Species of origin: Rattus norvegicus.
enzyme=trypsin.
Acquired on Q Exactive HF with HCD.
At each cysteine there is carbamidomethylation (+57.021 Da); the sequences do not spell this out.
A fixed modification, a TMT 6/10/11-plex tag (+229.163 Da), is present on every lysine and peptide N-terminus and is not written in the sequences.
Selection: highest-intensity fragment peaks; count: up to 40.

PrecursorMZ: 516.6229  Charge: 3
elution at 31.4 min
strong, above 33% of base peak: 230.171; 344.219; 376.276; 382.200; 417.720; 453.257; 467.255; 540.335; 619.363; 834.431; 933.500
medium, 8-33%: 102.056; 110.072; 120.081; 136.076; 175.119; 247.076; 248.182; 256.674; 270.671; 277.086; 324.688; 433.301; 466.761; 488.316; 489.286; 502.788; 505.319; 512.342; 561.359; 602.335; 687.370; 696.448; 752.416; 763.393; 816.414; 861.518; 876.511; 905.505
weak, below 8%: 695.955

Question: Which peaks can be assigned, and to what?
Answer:
m/z 102.056: imm(E)
m/z 230.171: tag ion
m/z 376.276: y1
m/z 505.319: y2
m/z 512.342: a3
m/z 540.335: b3
m/z 602.335: y3-NH3
m/z 619.363: y3
m/z 687.370: b4
m/z 752.416: b5-CH4SO
m/z 816.414: b5

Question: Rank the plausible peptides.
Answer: NPVM[Oxidation]ELNEK
Probability: 0.99

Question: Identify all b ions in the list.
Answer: b3, b4 and b5.

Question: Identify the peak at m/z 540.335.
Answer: That peak, m/z 540.335, is b3: the first 3 residues (NPV), charge 1+.

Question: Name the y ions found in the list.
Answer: y1, y2 and y3.